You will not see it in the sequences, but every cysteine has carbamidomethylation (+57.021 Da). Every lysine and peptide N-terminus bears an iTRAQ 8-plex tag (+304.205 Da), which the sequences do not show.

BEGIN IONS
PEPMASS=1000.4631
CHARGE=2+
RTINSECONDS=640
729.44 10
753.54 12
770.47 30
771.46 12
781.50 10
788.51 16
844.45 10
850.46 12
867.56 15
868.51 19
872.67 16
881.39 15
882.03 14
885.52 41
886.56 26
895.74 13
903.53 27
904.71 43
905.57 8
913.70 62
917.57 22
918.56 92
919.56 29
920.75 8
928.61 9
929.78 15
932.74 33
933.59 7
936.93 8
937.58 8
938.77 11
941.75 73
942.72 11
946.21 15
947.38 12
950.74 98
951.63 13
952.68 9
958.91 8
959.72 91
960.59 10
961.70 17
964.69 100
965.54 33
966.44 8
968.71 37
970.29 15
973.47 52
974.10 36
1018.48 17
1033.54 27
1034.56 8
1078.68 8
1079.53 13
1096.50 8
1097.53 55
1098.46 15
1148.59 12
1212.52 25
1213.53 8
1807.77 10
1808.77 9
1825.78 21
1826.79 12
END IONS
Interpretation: RCVM(+15.99)DDDNEVRDR (0.99)
Calculated mass: 1998.9154 Da
Matched intensity: 22%
Bonds covered: 5 of 12
Measured neutral mass: 1998.912 Da
Order taken from the database: R1-M4, N8-D12
Fragment annotation: 788.51 (y6), 903.53 (y7), 1018.48 (y8), 867.56 (b4), 1097.53 (b6), 1212.52 (b7), 1825.78 (b12), 913.70 (b12 2+), 850.46 (b4-NH3), 1079.53 (b6-H2O), 1807.77 (b12-H2O), 770.47 (y12 2+ or y6-H2O), 1098.46 (b6 isotope), 1213.53 (b7 isotope), 1826.79 (b12 isotope)

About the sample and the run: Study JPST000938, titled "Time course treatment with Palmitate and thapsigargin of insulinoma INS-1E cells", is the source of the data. Taxonomy: Rattus rattus. The sample: material: INS-1E insulinoma cells; strain: INS-1E. Enzyme: trypsin. MS2 spectra: CID, acquired on LTQ Orbitrap Velos. Fragment m/z values are accurate only to about 0.5.